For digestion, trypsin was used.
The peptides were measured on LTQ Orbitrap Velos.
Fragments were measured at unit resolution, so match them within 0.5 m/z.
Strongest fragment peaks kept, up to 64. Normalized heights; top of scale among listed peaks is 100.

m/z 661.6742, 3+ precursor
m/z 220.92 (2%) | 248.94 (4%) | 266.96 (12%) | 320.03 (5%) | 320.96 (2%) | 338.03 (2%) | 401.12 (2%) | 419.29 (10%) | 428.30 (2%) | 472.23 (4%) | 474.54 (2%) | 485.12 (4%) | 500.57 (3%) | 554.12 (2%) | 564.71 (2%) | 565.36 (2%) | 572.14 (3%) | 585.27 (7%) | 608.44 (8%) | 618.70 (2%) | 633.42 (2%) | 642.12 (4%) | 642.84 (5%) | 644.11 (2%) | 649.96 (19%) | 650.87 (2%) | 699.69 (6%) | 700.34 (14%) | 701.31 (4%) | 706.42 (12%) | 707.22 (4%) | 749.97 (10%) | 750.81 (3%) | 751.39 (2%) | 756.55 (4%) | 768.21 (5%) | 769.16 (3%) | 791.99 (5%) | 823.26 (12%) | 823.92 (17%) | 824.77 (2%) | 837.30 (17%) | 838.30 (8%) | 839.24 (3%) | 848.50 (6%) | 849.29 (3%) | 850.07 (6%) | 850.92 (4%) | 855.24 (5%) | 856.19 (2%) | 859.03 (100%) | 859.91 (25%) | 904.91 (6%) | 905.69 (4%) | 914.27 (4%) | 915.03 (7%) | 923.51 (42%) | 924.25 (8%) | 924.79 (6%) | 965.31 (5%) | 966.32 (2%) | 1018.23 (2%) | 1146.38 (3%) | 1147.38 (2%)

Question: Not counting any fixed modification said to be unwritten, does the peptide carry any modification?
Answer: Modifications to report: none.

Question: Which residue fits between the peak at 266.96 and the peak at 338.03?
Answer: Here the gap is 71.07, a match for alanine (A) with its residue mass of 71.04.

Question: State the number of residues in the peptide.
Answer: 17 amino acid residues.

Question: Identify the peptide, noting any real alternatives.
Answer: HEAFSPVSYQHDLALLR
Confidence in the match: 99%
Also possible: none found

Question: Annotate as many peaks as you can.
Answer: 248.94 (b2-H2O); 266.96 (b2); 320.03 (b3-H2O); 338.03 (b3); 401.12 (y3); 419.29 (y7(2+) or b8-H2O(2+)); 472.23 (y4); 485.12 (b4); 554.12 (b5-H2O); 572.14 (b5); 585.27 (y5); 608.44 (y10(2+)); 642.12 (b11(2+)); 699.69 (b12(2+)); 700.34 (y6); 701.31 (y6 13C); 706.42 (y12(2+)); 749.97 (y13(2+)); 768.21 (b7); 769.16 (b7 13C); 823.92 (y14(2+)); 837.30 (y7 or b8-H2O); 855.24 (b8); 856.19 (b8 13C); 859.03 (y15(2+)); 904.91 (b16(2+)); 923.51 (y16(2+)); 1146.38 (b10); 1147.38 (b10 13C)

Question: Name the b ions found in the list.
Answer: b2, b3, b4, b5, b7, b8, b10, b11, b12 and b16.

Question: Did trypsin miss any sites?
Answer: Missed cleavages: none.

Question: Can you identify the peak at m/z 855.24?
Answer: The ion b8 gives the peak at m/z 855.24; it corresponds to the first 8 residues (HEAFSPVS), charge 1+.

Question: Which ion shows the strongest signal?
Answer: The peak at m/z 859.03 is y15(2+): the last 15 residues (AFSPVSYQHDLALLR), charge 2+.